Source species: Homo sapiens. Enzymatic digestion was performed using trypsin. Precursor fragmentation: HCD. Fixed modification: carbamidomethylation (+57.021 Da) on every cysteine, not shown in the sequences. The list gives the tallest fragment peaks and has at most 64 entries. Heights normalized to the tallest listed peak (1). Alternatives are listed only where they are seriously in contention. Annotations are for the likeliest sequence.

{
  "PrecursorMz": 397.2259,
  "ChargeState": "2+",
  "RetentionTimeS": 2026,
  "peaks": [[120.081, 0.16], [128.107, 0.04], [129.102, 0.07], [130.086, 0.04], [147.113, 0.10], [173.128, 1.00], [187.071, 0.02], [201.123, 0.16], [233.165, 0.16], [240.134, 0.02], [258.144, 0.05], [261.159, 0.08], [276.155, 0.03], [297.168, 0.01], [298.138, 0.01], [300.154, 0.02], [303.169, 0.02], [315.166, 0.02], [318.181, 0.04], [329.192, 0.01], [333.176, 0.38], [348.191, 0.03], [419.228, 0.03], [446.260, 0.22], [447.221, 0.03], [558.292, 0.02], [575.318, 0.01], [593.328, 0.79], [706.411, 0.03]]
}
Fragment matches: 147.113 (y1), 276.155 (y2), 333.176 (y3), 446.260 (y4), 593.328 (y5), 297.168 (y5^2), 706.411 (y6), 201.123 (b2), 348.191 (b3), 129.102 (y1-H2O), 130.086 (y1-NH3), 258.144 (y2-H2O), 315.166 (y3-H2O), 575.318 (y5-H2O), 173.128 (a2), 187.071 (int GE), 233.165 (int LF-CO), 261.159 (int LF), 300.154 (int IGE), 318.181 (int FIG), 447.221 (int FIGE), 120.081 (Imm-F)
Rank 1: SLFIGEK
Assignment confidence: near certain
Mods: none
Mass error: -1.1 ppm
Share of listed intensity explained: 96%
Bonds covered: 6 of 6
Organism: Homo sapiens
Stretches of unproven order: none